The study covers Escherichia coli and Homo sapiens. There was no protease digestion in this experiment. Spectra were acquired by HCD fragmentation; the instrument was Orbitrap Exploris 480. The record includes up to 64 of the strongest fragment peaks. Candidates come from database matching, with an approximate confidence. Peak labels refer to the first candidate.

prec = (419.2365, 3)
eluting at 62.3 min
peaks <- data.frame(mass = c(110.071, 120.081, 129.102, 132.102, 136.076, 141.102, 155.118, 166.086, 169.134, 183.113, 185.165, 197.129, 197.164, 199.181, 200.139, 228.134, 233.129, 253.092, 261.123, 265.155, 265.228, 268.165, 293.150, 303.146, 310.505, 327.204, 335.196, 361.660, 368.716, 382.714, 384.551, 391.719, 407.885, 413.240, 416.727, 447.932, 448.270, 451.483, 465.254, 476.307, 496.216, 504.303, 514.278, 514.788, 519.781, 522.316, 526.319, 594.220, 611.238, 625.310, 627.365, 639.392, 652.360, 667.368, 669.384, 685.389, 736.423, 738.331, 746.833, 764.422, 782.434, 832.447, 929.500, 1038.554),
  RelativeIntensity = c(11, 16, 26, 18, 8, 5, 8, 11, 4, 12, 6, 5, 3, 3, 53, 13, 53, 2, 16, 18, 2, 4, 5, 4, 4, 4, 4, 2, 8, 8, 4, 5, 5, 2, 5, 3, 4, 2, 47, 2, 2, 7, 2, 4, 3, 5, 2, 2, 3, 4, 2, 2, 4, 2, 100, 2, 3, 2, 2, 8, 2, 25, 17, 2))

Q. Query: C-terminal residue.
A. Phenylalanine (F).

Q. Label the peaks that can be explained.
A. {"y1": 166.09, "y2": 303.15, "y5": 669.38, "y5^2": 335.20, "y6": 832.45, "y6^2": 416.73, "y7": 929.50, "y7^2": 465.25, "y7^3": 310.51, "y8^2": 514.79, "b2": 228.13, "b3": 327.20, "y5-NH3": 652.36, "a2": 200.14, "internal-VP-CO": 169.13, "internal-VP": 197.13, "internal-PY-CO": 233.13, "internal-PY": 261.12, "internal-PRIH": 504.30, "internal-PYPR": 514.28, "internal-PYPRI": 627.37, "internal-PYPRIH": 764.42, "imm(H)": 110.07, "imm(F)": 120.08, "imm(Y)": 136.08}

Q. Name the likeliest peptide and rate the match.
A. NLVPYPRIHF
Reliability: 99%